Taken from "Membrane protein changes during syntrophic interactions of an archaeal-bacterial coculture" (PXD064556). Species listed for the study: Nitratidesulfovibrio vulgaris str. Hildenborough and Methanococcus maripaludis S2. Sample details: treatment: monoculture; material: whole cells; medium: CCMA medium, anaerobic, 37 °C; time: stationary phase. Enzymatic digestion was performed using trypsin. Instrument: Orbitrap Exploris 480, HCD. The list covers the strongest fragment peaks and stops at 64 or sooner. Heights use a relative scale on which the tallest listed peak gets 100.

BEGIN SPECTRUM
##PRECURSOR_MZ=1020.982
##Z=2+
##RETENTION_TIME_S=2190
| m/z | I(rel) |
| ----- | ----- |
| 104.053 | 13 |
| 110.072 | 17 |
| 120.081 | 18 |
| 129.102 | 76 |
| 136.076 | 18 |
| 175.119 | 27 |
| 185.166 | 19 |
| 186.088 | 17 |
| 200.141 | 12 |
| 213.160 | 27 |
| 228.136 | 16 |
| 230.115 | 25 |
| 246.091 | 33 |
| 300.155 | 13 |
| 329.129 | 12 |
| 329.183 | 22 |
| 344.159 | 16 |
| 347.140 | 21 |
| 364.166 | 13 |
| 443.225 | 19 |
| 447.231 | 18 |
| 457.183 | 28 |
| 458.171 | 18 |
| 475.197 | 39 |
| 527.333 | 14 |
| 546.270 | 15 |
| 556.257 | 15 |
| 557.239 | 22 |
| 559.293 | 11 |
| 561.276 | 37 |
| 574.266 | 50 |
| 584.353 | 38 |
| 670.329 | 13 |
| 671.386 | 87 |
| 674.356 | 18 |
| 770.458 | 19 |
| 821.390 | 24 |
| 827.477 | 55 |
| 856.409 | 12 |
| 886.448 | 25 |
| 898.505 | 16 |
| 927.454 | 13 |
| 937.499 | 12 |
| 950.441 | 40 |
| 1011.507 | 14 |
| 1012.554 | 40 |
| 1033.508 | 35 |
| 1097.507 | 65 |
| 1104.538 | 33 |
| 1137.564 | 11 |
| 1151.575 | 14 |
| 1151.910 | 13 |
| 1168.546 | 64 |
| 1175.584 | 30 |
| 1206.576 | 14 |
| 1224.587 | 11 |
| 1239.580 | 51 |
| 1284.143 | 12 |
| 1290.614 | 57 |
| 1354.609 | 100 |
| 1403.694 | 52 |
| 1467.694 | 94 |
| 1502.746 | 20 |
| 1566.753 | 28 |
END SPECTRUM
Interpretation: MNTQVIDAAFEM(ox)INSGQR
Probability: 50%
Also possible: MNTQVLDAAFEM(ox)INSGQR 50%
The sequence fits with Ile and with Leu.
Observed mass: 2039.949 Da
Peaks accounted for for the leading candidate:
175.119,y1
447.231,y4
561.276,y5
674.356,y6
821.390,y7
950.441,y8
1097.507,y9
1168.546,y10
1239.580,y11
1354.609,y12
1467.694,y13
1566.753,y14
246.091,b2
347.140,b3
475.197,b4
574.266,b5
1033.508,y9-CH4SO
1104.538,y10-CH4SO
1175.584,y11-CH4SO
1290.614,y12-CH4SO
1403.694,y13-CH4SO
329.129,b3-H2O
457.183,b4-H2O
458.171,b4-NH3
556.257,b5-H2O
557.239,b5-NH3
670.329,b6-NH3
546.270,a5
185.166,internal-VI-CO
186.088,internal-GQ
200.141,internal-QV-CO
213.160,internal-VI
228.136,internal-QV
230.115,internal-TQ
300.155,internal-IDA
329.183,internal-TQV
344.159,internal-NTQ
443.225,internal-NTQV
104.053,imm. M
120.081,imm. F